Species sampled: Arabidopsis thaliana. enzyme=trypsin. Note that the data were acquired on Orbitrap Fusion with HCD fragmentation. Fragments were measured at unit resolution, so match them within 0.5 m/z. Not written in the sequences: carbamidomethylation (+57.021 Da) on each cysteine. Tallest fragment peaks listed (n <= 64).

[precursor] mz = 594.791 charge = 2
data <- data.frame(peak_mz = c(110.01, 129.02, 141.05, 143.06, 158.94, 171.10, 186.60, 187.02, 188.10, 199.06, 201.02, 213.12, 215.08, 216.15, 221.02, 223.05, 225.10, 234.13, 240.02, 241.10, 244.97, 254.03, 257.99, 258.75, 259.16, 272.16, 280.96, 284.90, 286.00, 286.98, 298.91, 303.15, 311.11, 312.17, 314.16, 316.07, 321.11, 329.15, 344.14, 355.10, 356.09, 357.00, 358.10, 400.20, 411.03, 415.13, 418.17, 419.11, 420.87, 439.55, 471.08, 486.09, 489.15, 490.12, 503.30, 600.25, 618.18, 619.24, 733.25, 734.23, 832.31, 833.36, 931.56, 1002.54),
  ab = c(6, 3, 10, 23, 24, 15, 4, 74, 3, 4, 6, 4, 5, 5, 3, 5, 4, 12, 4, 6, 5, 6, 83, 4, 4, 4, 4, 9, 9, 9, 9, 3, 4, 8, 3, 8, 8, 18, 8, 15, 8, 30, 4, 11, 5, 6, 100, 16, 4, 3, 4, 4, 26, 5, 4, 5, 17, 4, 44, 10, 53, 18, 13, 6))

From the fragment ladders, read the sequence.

The precursor at m/z 594.791 with charge 2+ has a neutral mass of 1187.567 Da.

y series, read from the C-terminus, beginning at water plus a proton (19.018):
y2 234.13: +215.11 = possibly K/Q + S, or N + T
y3 321.11: +86.98 = S
y4 418.17: +97.06 = P
y5 489.15: +70.98 = A
y6 618.18: +129.03 = E
y7 733.25: +115.07 = D
y8 832.31: +99.06 = V
y9 931.56: +99.25 = V
y10 1002.54: +70.98 = A
What is left from the last y ion to MH+: 186.03 = possibly W, or A + D, or E + G, or S + V

b ions in order from the N-terminus, measured from a proton (1.007):
b? 187.02: +186.01 = possibly W, or A + D, or E + G, or S + V
b? 257.99: +70.97 = A
b? 357.00: +99.01 = V

So far the sequence reads [186.01 Da]AVVDEAPS[215.11 Da], with masses in place of the unread parts.

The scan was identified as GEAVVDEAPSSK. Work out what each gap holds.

GE weighs 186.064, for the gap of 186.01.
SK weighs 215.127, for the gap of 215.11.
Its calculated mass is 1187.567 Da, and the precursor gives 1187.567.

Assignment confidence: near certain
Matched peaks:
* 418.17 = y4
* 257.99 = b3
* 187.02 = b2
* 832.31 = y8
* 733.25 = y7
* 357.00 = b4
* 489.15 = y5
* 158.94 = a2
* 833.36 = y8 M+1
* 329.15 = a4
* 618.18 = y6
* 419.11 = y4 M+1
* 931.56 = y9
* 234.13 = y2
* 400.20 = y4-H2O
* 734.23 = y7 M+1
* 321.11 = y3
* 1002.54 = y10
* 216.15 = y2-H2O
* 600.25 = y6-H2O
* 490.12 = y5 M+1
* 619.24 = y6 M+1
* 358.10 = b4 M+1
* 471.08 = y5-H2O
* 240.02 = b3-H2O
* 129.02 = y1-H2O
* 303.15 = y3-H2O